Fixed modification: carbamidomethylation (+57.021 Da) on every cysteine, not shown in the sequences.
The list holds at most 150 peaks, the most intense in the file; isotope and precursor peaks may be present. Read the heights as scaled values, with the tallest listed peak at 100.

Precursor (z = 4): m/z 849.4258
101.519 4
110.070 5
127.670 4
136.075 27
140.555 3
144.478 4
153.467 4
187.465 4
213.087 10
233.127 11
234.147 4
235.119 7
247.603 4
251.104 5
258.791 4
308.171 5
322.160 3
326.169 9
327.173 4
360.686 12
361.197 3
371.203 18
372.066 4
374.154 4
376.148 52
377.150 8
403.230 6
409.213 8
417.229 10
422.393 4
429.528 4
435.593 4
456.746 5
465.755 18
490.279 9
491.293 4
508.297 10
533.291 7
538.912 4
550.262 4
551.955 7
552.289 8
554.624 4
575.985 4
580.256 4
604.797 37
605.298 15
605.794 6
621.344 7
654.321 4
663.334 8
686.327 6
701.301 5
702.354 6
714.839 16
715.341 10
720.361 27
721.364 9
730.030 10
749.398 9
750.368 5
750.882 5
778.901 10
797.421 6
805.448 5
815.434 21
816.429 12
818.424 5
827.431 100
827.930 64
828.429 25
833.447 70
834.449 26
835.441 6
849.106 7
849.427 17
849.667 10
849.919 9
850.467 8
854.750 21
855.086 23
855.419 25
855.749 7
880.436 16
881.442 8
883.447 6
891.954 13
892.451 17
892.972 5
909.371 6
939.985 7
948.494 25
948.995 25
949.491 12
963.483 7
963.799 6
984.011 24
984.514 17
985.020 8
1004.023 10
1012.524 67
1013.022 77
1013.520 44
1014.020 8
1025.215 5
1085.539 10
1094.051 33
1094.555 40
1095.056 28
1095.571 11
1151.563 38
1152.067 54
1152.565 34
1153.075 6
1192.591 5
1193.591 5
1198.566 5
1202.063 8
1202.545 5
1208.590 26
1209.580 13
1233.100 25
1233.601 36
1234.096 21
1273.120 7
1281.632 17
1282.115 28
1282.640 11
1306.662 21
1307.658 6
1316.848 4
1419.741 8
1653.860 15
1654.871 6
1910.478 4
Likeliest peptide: [Acetyl]-KHSLPDLPYDYGALEPHINAQIMQLHHSK
Reliability: 99%
Modifications: acetylation on the N-terminus
From protein: Superoxide dismutase [Mn], mitochondrial (SOD2, P04179)
Position in protein: 25-53
Neutral mass: 3393.674 Da
Order not shown by the fragments: K1-H2, L4-D6, N19-I22, L25-H26, S28-K29
Annotated peaks: 110.070 H immonium, 136.075 Y immonium, 213.087 internal PD, 234.147 y2, 235.119 internal PH, 308.171 b2, 326.169 internal LPD, 327.173 internal LPD isotope, 360.686 b6++, 371.203 y3, 376.148 internal PYD, 377.150 internal PYD isotope, 417.229 b7++, 456.746 b8-H2O++, 465.755 b8++, 490.279 b4-H2O, 551.955 y14+++, 552.289 y9-H2O++, 604.797 b10++, 605.298 b10++ isotope, 605.794 b10++ 2nd isotope, 621.344 y5, 686.327 b11++, 702.354 b6-H2O, 714.839 b12++, 715.341 b12++ isotope, 720.361 b6, 721.364 b6 isotope, 749.398 y6, 750.368 b13++, 750.882 y26++++, 778.901 y13++, 805.448 a7, 815.434 b7-H2O, 818.424 y14-H2O++, 827.431 y14++, 827.930 y14++ isotope, 828.429 y14++ 2nd isotope, 833.447 b7, 834.449 b7 isotope, 849.427 parent++++, 854.750 y22+++, 855.086 y22+++ isotope, 855.419 y22+++ 2nd isotope, 855.749 y22+++ 3rd isotope, 880.436 y7, 881.442 y7 isotope, 883.447 y15-NH3++, 891.954 y15++, 892.451 y23+++, 939.985 y16-NH3++, 948.494 y16++, 948.995 y16++ isotope, 949.491 y16++ 2nd isotope, 984.011 y17++, 984.514 y17++ isotope, 985.020 y17++ 2nd isotope, 1004.023 y18-NH3++, 1012.524 y18++, 1013.022 y18++ isotope, 1013.520 y18++ 2nd isotope, 1014.020 y18++ 3rd isotope, 1085.539 y19-NH3++, 1094.051 y19++, 1094.555 y19++ isotope, 1095.056 y19++ 2nd isotope, 1151.563 y20++, 1152.067 y20++ isotope, 1152.565 y20++ 2nd isotope, 1153.075 y20++ 3rd isotope, 1192.591 b21-H2O++, 1208.590 b10, 1233.100 y21++, 1233.601 y21++ isotope, 1234.096 y21++ 2nd isotope, 1273.120 y22-NH3++, 1281.632 y22++, 1306.662 y11, 1307.658 y11 isotope, 1419.741 y12, 1653.860 y14, 1654.871 y14 isotope

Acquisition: The sample was sourced from Homo sapiens. Precursors were fragmented using HCD.